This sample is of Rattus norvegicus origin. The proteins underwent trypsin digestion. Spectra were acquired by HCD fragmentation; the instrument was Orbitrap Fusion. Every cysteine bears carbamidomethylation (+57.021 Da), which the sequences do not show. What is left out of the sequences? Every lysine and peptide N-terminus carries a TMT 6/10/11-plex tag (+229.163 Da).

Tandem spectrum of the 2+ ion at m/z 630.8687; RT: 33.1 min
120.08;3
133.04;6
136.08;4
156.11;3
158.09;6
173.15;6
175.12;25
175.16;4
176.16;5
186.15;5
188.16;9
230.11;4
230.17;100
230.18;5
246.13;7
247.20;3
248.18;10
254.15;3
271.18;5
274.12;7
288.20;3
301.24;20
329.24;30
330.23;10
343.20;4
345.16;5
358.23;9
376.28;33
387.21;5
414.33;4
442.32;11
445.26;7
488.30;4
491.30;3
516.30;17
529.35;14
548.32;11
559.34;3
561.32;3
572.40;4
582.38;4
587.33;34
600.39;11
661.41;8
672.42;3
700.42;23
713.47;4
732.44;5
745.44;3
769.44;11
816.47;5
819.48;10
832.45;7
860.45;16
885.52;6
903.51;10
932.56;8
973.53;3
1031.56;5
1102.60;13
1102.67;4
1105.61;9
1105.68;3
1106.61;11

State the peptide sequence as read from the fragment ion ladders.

Precursor m/z 630.8687 at 2+ works out to 1259.723 Da neutral mass.

y series, C-terminal residue first, counted from water plus a proton (19.018):
y1 175.12: +156.10 = R
y2 288.20: +113.08 = L/I
y4 561.32: +273.12 = a gap (could be C(+57.02) + L/I, or S + W, in either order)
y6 745.44: +184.12 = a gap (could be A + L/I, in either order)
y7 816.47: +71.03 = A
y8 903.51: +87.04 = S
Remainder from the last y ion to MH+: 357.22 = Q with the terminal +229.16

Here is the b series, read from the N-terminus and starting from a proton (1.007):
b1 358.23: +357.22 = Q with the terminal +229.16
b2 445.26: +87.03 = S
b3 516.30: +71.04 = A
b4 587.33: +71.03 = A
b5 700.42: +113.09 = L/I
b6 860.45: +160.03 = C(+57.02)
b7 973.53: +113.08 = L/I
Going from the last b ion to the whole peptide (MH+ minus water): 269.19 = a gap (could be L/I + R, in either order)

Match: QSAALCLLR, calculated mass 1259.722 Da. Telling L from I takes more than these masses.

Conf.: 0.99
Assignments: 133.04 is imm(C(cam)) | 158.09 is y1-NH3 | 175.12 is y1 | 230.11 is SAA internal | 230.17 is tag ion | 271.18 is y2-NH3 | 288.20 is y2 | 330.23 is a1 | 343.20 is SAAL internal | 345.16 is ALC internal | 358.23 is b1 | 387.21 is LCL internal | 445.26 is b2 | 488.30 is a3 | 516.30 is b3 | 559.34 is a4 | 561.32 is y4 | 587.33 is b4 | 672.42 is a5 | 700.42 is b5 | 745.44 is y6 | 816.47 is y7 | 832.45 is a6 | 860.45 is b6 | 903.51 is y8 | 973.53 is b7